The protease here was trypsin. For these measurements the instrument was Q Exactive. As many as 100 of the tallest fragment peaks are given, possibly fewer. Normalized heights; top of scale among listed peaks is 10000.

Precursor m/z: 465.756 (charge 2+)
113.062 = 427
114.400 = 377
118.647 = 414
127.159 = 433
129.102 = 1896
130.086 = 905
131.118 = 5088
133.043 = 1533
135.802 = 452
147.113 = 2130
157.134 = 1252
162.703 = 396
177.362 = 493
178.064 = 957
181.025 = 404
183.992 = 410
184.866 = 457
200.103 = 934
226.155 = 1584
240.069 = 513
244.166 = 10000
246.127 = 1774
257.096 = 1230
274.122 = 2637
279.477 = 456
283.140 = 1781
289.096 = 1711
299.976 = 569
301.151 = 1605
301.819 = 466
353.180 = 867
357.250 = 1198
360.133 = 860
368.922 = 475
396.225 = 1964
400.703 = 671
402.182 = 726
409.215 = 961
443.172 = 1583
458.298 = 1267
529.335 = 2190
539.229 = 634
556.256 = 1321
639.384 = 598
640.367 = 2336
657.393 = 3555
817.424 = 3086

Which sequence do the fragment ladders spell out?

In neutral form, the 2+ precursor at m/z 465.756 has a mass of 929.497 Da.

y series (read from the C-terminus; start 19.018, water plus a proton):
y1 147.113: +128.095 = K
y2 244.166: +97.053 = P
y3 357.250: +113.084 = L/I
y4 458.298: +101.048 = T
y5 529.335: +71.037 = A
y6 657.393: +128.058 = Q
y7 817.424: +160.031 = C(+57.02)
Taking the last y ion from MH+ leaves 113.08 = L/I

b series read N-terminus first; origin at a proton (1.007):
b2 274.122: +273.115 = possibly C(+57.02) + L/I, or S + W
b3 402.182: +128.060 = Q

Spectrum assigned to LC(cam)QATLPK (calc. 929.500 Da). The steps do not tell L from I, so the letters chosen there are not shown by the ladders.

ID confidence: 0.99
Peak assignments:
147.113,y1
244.166,y2
357.250,y3
458.298,y4
529.335,y5
657.393,y6
817.424,y7
409.215,y7++
274.122,b2
402.182,b3
129.102,y1-H2O
130.086,y1-NH3
226.155,y2-H2O
639.384,y6-H2O
640.367,y6-NH3
400.703,y7-NH3++
556.256,b5-H2O
246.127,a2
200.103,QA internal
283.140,QAT-H2O internal
289.096,C(cam)Q internal
301.151,QAT internal
360.133,C(cam)QA internal
133.043,imm(C(cam))